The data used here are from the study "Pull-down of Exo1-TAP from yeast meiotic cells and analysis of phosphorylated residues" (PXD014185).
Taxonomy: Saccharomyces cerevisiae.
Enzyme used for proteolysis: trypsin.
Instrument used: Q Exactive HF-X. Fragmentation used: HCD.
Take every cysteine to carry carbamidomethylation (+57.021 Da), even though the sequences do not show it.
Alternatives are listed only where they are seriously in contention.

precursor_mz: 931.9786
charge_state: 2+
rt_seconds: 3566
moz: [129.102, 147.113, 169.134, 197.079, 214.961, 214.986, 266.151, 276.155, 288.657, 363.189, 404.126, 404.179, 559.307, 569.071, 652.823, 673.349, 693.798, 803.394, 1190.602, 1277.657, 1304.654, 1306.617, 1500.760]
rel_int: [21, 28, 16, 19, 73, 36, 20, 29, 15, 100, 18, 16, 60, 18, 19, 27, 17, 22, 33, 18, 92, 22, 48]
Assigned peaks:
mz,ion
147.113,y1 +K
276.155,y2 +E
363.189,y3 +S
559.307,y5 +PV
673.349,y6 +N
1190.602,b10
1304.654,b11 +N
652.823,b11^2
1500.760,b13 +PV
129.102,y1-H2O
ID: LSSIIRDFEENPVSEK
Posterior probability: 90%
Alternatives: none
Formula: C81H131N21O29
Mass error: +0.3 ppm
Cleavages seen: 5 of 15
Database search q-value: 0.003
Protein: Carnitine O-acetyltransferase YAT2 (YAT2, P40017)
Precursor neutral mass: 1861.943 Da
Residues whose order the peaks leave open: L1-E10, P12-V13